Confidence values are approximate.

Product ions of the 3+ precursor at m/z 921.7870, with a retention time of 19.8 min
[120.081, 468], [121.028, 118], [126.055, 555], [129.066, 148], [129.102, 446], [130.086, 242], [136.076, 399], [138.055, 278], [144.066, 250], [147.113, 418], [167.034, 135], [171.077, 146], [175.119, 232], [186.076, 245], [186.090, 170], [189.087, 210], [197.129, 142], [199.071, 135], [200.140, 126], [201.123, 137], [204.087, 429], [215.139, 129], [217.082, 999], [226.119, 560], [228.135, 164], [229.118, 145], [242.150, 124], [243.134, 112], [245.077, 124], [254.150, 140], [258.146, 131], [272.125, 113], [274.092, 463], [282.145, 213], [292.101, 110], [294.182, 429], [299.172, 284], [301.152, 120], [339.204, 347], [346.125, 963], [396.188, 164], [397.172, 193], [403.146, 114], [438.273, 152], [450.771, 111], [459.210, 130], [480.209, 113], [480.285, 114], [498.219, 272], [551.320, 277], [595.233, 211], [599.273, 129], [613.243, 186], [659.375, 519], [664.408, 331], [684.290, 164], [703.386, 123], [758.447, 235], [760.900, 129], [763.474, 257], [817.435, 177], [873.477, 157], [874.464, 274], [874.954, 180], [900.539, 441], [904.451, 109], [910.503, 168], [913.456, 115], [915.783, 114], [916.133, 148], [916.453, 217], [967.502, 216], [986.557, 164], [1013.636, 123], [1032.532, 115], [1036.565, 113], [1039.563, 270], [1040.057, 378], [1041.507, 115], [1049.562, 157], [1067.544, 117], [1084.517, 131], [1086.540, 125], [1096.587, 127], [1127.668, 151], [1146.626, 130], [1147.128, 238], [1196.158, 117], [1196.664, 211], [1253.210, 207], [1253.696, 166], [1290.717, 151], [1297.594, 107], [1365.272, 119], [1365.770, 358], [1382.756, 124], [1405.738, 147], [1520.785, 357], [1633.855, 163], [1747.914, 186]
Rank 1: QGLDTDAESVNLDDYNIHVIASVFK
Conf.: 99%
Precursor mass error: -0.3 ppm
Bond coverage: 18 of 24
Measured neutral mass: 2762.339 Da
Order not shown by the fragments: Q1-G2, D4-D6, A7-E8, S9-V10, N16-I17
What each peak is: {"immonium F": 120.081, "y1-H2O": 129.102, "y1-NH3": 130.086, "immonium Y": 136.076, "y1": 147.113, "b2": 186.090, "y3²⁺": 197.129, "int(ASV)": 258.146, "b3-NH3": 282.145, "y2": 294.182, "b3": 299.172, "int(SVN)": 301.152, "b4-H2O": 396.188, "b4-NH3": 397.172, "int(DTDA)": 403.146, "y8²⁺": 450.771, "y4": 480.285, "b5-NH3": 498.219, "y5": 551.320, "b6-NH3": 613.243, "y6": 664.408, "b7-NH3": 684.290, "y12²⁺": 703.386, "y13²⁺": 760.900, "y7": 763.474, "y14²⁺": 817.435, "y15²⁺": 874.464, "y8": 900.539, "parent-H2O³⁺": 915.783, "y17²⁺": 967.502, "y19²⁺": 1067.544, "y10": 1127.668, "y11": 1290.717, "y12": 1405.738, "y13": 1520.785, "y14": 1633.855, "y15": 1747.914}

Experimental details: Single run from the rat cardiomyoblast cell line H9c2, labelled GA. Sample details: strain: H9c2. The protein sample was treated with trypsin for digestion. Fragmentation technique: HCD.